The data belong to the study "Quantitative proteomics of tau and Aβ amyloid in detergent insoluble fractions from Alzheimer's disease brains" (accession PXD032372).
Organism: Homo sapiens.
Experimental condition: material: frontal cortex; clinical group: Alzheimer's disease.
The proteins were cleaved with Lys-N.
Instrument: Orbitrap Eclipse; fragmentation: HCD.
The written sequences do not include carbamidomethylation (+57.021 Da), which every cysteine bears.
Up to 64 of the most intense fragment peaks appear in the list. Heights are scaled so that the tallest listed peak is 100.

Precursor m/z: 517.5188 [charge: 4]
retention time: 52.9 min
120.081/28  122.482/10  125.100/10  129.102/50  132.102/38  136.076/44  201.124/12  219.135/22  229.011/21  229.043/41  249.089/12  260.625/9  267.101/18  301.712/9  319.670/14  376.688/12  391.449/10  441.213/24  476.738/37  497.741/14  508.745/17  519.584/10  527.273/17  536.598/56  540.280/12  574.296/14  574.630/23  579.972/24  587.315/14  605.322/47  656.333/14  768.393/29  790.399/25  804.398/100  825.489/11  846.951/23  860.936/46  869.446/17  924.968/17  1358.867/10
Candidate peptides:
1. KRSHENEAEALRGEIQSL (prob. 0.90)
Modifications: none; Molecular formula: C85H143N29O31; Calculated monoisotopic mass: 2066.0505 Da; Mass error: -2.1 ppm; Share of listed intensity explained: 43%; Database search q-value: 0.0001; Protein match: Unconventional myosin-Va (MYO5A, Q9Y4I1); Location: 1357-1374; Observed mass: 2066.046 Da; Residues whose order the peaks leave open: K1-E5, E9-E14
Fragment assignments: y1 at 132.102; y2-H2O at 201.124; y2 at 219.135; b5 2+ at 319.670; b6 2+ at 376.688; b7 2+ at 441.213; b8 2+ at 476.738; b14 3+ at 536.598; b15 3+ at 574.296; b15 3+ M+1 at 574.630; b14 2+ at 804.398; b15 2+ at 860.936; b16 2+ at 924.968